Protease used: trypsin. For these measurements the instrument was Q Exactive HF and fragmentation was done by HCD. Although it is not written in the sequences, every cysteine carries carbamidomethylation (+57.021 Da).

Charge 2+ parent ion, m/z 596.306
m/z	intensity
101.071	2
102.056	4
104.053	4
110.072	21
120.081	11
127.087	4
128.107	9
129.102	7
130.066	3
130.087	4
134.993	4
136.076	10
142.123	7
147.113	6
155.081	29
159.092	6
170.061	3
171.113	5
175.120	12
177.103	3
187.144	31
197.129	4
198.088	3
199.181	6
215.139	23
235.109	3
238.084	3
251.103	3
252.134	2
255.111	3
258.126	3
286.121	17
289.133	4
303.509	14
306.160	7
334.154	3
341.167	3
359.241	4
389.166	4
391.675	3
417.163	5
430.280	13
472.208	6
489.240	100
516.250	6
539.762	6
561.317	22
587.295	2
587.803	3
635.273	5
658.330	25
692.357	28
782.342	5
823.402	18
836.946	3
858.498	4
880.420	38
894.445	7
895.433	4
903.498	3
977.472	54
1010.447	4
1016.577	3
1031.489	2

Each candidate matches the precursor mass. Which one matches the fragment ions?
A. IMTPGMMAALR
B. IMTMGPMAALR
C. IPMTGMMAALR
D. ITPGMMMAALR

Best fit: D
Counting the matched b and y ions gives 6 for A, 5 for B, 6 for C and 11 for D.

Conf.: 99%
Fragment assignments: 104.053 (Imm-M), 127.087 (PG-28 internal), 155.081 (PG internal), 175.120 (y1), 187.144 (a2), 197.129 (b2-18), 215.139 (b2), 286.121 (PGM internal), 359.241 (y3), 417.163 (PGMM internal), 430.280 (y4), 489.240 (y9(2+)), 539.762 (y10(2+)), 561.317 (y5), 587.295 (p-18(2+)), 692.357 (y6), 823.402 (y7), 880.420 (y8), 977.472 (y9)